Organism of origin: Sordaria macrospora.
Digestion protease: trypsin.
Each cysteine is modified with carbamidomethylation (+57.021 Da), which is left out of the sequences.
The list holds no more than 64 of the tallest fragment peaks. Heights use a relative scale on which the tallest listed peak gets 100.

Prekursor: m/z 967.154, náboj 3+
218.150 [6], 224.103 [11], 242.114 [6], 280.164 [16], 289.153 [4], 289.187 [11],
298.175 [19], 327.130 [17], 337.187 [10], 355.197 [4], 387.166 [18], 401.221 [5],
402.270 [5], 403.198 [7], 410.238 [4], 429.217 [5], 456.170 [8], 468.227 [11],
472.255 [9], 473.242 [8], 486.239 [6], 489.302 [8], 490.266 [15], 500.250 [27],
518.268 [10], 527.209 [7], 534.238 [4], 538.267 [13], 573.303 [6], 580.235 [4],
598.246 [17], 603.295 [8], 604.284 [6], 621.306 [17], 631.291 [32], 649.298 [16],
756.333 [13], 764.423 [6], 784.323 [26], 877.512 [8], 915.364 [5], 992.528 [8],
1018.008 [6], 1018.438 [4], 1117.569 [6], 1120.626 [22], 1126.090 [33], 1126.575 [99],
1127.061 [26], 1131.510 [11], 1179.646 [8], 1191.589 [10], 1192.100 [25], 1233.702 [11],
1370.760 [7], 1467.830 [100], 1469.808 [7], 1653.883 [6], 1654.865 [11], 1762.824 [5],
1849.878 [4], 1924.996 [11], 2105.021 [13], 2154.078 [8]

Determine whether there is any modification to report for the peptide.
Nope.

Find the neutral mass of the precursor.
Using (m/z − 1.00728) × 3, the mass is 2898.440 Da.

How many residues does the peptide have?
Residue count: 27.

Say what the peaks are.
y2 = 218.15; y3 = 289.19; y4 = 402.27; y5 = 489.30; y7 = 764.42; y8 = 877.51; y9 = 992.53; y10 = 1120.63; y11 = 1233.70; y12 = 1370.76; y13 = 1467.83; y14 = 1653.88; y17 = 1925.00; y20 = 2154.08; y21 2+ = 1126.09; y22 2+ = 1191.59; b5 = 518.27; b6 = 649.30; y21-NH3 2+ = 1117.57; b4-H2O = 387.17; b5-H2O = 500.25; b6-H2O = 631.29; a6 = 621.31; int GPS-H2O = 224.10; int GPS = 242.11; int PSL-H2O = 280.16; int PSL = 298.18; int PGGD = 327.13; int GPSL = 355.20; int PSLM = 429.22; int PGGDE = 456.17; int PGGDEA = 527.21; y22 2+ iso1 = 1192.10

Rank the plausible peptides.
YGPSLMPGGDEAAWPHIKDIFQSIAAK
Est. probability: 99%